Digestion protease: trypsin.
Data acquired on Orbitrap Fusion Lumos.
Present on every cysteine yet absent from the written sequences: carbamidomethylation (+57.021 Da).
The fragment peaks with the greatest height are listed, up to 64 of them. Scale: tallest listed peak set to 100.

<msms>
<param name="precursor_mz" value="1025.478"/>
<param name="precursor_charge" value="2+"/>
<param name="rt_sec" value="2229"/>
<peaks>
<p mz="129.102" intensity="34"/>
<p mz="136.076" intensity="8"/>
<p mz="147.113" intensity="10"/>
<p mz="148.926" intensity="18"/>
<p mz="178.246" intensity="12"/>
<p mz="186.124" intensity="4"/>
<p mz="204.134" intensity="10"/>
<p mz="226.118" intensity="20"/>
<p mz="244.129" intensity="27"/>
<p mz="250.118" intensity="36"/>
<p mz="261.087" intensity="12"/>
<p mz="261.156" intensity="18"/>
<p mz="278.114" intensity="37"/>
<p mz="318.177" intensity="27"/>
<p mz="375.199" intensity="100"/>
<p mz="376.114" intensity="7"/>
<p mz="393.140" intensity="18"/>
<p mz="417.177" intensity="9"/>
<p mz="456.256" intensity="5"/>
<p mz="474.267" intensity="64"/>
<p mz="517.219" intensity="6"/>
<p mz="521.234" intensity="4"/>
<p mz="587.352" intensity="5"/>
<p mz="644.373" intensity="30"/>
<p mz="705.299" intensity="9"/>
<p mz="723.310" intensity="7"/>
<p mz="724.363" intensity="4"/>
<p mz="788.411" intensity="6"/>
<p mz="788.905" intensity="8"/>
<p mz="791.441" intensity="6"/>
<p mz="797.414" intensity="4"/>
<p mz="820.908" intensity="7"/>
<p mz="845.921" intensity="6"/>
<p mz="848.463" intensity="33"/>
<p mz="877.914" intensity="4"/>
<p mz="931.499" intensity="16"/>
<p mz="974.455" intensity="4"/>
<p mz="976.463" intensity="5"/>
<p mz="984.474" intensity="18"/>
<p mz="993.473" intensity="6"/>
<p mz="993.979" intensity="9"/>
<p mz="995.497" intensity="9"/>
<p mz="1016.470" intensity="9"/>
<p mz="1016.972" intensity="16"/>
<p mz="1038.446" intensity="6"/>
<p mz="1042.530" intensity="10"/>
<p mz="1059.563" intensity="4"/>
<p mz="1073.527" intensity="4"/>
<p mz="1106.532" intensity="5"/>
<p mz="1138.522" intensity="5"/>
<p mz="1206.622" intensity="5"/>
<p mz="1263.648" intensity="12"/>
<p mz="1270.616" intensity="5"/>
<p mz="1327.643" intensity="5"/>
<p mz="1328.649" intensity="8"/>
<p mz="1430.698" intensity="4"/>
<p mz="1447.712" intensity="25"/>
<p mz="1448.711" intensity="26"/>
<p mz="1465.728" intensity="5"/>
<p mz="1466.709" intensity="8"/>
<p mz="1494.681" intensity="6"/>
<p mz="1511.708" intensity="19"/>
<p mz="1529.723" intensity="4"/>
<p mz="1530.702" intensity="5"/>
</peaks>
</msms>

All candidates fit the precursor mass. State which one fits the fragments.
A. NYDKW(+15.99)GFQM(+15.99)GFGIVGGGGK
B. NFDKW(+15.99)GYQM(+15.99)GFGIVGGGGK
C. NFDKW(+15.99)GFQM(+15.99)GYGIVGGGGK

Option A. How many b and y ions match? 18 for A, 11 for B and 8 for C.

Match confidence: 0.90
Annotated peaks: y1-H2O at 129.102 | imm Y at 136.076 | y1 at 147.113 | y2-H2O at 186.124 | y2 at 204.134 | y3-NH3 at 244.129 | a2 at 250.118 | b2-NH3 at 261.087 | y3 at 261.156 | b2 at 278.114 | y4 at 318.177 | y5 at 375.199 | b3-NH3 at 376.114 | b3 at 393.140 | y6 at 474.267 | b4 at 521.234 | y7 at 587.352 | y8 at 644.373 | b5-H2O at 705.299 | b5 at 723.310 | y9 at 791.441 | y10 at 848.463 | y17-H2O^2 at 877.914 | y11-CH4SO at 931.499 | precursor-CH4SO^2 at 993.473 | precursor-CH4SO^2 13C at 993.979 | y11 at 995.497 | precursor-H2O^2 at 1016.470 | precursor-NH3^2 at 1016.972 | y12-CH4SO at 1059.563 | y12-NH3 at 1106.532 | y13-CH4SO at 1206.622 | y14-CH4SO at 1263.648 | y13 at 1270.616 | y14 at 1327.643 | y14 13C at 1328.649 | y15-CH4SO at 1465.728 | y15 at 1529.723